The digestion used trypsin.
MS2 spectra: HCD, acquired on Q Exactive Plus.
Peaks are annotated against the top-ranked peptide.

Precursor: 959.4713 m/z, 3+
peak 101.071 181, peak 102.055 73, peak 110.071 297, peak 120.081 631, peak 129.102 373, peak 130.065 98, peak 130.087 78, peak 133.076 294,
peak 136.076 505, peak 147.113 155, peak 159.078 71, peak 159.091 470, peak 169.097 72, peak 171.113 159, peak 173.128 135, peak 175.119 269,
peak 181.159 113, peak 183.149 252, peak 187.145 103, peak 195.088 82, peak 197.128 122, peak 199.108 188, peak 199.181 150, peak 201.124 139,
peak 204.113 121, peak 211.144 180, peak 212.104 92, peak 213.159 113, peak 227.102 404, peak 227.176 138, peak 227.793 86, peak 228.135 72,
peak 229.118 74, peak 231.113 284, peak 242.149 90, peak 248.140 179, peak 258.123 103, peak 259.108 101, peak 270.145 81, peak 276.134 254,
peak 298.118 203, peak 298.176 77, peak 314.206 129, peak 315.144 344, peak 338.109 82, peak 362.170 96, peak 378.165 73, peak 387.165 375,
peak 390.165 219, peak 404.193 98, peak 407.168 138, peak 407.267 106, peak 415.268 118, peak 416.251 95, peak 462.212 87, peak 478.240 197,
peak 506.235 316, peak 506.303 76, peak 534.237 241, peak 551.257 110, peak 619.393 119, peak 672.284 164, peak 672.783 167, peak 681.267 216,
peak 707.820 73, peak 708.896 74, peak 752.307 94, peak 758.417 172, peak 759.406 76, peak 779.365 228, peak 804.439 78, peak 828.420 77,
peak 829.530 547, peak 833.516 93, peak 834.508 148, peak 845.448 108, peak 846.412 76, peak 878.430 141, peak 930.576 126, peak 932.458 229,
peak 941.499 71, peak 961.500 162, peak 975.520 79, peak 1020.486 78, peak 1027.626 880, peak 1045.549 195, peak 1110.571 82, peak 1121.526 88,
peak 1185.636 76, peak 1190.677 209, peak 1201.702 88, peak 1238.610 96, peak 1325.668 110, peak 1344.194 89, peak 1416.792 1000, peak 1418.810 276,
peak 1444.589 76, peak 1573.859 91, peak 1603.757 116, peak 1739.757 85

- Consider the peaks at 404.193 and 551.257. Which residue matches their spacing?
  For a gap of 147.064, the match is phenylalanine (F), with residue mass 147.068.

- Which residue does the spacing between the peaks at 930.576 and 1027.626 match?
  Difference 97.050, in line with proline (P) (residue mass 97.053).

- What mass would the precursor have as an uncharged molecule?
  The expression (m/z − 1.00728) × 3 evaluates to 2875.392 Da.

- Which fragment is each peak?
  y1	175.119
y4	506.303
y5	619.393
y7	829.530
y7(2+)	415.268
y8	930.576
y9	1027.626
y10	1190.677
y12	1416.792
y12(2+)	708.896
y17(2+)	961.500
b2	276.134
b3	404.193
b4	551.257
y18-H2O(2+)	1045.549
b2-H2O	258.123
b2-NH3	259.108
b3-NH3	387.165
b4-NH3	534.237
b5-NH3	681.267
b6-NH3	752.307
b11-H2O(2+)	672.284
b11-NH3(2+)	672.783
a1	101.071
a2	248.140
internal PT-CO	171.113
internal PI-CO	183.149
internal HG	195.088
internal VP	197.128
internal PT	199.108
internal IL-CO	199.181
internal PI	211.144
internal PE	227.102
internal IL	227.176
internal YPT	362.170
internal PEY	390.165
internal PDHG	407.168
internal PDHGV	506.235
imm. E	102.055
imm. H	110.071
imm. F	120.081
imm. Y	136.076
imm. W	159.091

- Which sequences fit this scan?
  QFQFM[+15.9949]AWPDHGVPEYPTPILAFLR
P(correct): 90%

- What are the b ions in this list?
  b2, b3 and b4.